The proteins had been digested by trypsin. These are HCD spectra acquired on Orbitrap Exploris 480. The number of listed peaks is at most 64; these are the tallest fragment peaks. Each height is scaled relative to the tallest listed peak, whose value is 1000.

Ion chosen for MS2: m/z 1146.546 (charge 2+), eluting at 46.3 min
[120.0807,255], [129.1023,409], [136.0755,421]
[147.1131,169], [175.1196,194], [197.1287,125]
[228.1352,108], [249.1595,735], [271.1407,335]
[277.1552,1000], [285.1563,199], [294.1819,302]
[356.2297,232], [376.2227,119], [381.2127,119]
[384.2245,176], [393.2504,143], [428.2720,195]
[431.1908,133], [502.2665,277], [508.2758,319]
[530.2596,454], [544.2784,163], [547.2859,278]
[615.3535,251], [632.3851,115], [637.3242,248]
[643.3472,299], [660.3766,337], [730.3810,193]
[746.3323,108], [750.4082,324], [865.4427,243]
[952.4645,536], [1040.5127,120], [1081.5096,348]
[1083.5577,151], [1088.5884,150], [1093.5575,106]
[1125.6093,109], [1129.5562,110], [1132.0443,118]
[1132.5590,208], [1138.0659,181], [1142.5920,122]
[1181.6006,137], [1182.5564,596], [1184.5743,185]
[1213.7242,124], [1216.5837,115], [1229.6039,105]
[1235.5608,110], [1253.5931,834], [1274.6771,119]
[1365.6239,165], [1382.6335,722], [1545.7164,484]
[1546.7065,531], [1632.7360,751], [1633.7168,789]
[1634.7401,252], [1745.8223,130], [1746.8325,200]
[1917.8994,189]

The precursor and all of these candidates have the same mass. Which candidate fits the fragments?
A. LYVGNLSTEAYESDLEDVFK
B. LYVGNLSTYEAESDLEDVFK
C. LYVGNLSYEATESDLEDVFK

Pick C, LYVGNLSYEATESDLEDVFK. Matched b and y fragment ions: 16 for A, 16 for B and 19 for C.

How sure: 90%
Fragment assignments: 120.0807 [F immonium] | 129.1023 [y1-H2O] | 136.0755 [Y immonium] | 147.1131 [y1] | 228.1352 [internal-NL] | 249.1595 [a2] | 271.1407 [internal-VGN] | 277.1552 [b2] | 285.1563 [internal-GNL] | 294.1819 [y2] | 376.2227 [b3] | 384.2245 [internal-VGNL] | 393.2504 [y3] | 508.2758 [y4] | 530.2596 [b5-NH3] | 547.2859 [b5] | 637.3242 [y5] | 643.3472 [b6-NH3] | 660.3766 [b6] | 730.3810 [b7-NH3] | 750.4082 [y6] | 865.4427 [y7] | 952.4645 [y8] | 1081.5096 [y9] | 1182.5564 [y10] | 1253.5931 [y11] | 1365.6239 [y12-NH3] | 1382.6335 [y12] | 1545.7164 [y13] | 1546.7065 [y13 M+1] | 1632.7360 [y14] | 1745.8223 [y15] | 1746.8325 [y15 M+1]